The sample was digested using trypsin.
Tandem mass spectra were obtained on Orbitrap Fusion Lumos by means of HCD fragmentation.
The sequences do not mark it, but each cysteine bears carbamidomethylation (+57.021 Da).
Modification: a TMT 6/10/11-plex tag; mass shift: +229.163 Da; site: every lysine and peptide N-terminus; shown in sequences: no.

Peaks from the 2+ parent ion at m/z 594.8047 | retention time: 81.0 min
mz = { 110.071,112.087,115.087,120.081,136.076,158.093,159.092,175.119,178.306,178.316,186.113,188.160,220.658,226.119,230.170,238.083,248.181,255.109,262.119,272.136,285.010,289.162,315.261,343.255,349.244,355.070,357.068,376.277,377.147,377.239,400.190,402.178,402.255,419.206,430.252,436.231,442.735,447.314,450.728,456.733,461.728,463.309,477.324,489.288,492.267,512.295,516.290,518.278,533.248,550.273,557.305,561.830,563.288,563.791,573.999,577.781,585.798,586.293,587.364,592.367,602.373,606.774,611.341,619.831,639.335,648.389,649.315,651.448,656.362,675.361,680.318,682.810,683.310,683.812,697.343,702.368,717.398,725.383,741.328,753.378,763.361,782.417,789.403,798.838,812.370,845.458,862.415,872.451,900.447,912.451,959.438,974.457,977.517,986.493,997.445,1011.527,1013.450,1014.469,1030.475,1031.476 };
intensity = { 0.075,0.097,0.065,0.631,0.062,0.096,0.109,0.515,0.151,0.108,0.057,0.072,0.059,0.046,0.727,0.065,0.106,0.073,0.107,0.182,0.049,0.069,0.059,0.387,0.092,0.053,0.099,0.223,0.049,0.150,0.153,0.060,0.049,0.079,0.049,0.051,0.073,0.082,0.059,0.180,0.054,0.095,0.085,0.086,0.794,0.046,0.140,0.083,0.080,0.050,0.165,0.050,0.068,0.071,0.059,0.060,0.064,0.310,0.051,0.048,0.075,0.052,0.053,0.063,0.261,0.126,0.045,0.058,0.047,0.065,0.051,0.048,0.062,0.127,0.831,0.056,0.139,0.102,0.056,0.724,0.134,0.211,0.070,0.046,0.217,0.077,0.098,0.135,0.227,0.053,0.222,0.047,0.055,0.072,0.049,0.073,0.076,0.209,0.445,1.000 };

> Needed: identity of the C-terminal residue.
R (arginine).

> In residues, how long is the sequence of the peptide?
It has 7 residues.

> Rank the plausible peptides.
FDFNFNR
Confidence: 0.99
Lower-ranked matches: none

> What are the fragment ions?
y5 697.34
b2 492.27
intact tag 230.17
b4 753.38
imm. F 120.08
y1 175.12
parent-NH3^2+ 586.29
b3 639.34
b5 900.45
y6 812.37
y2-NH3 272.14
b1 377.24
a5 872.45
a4 725.38
imm. R-NH3 112.09
y1-NH3 158.09
a1 349.24
y4-NH3 533.25
y3-NH3 419.21
y2 289.16
parent-H2O^2+ 585.80
a3 611.34
y5-NH3 680.32
y3 436.23
y4 550.27
int. DFN 377.15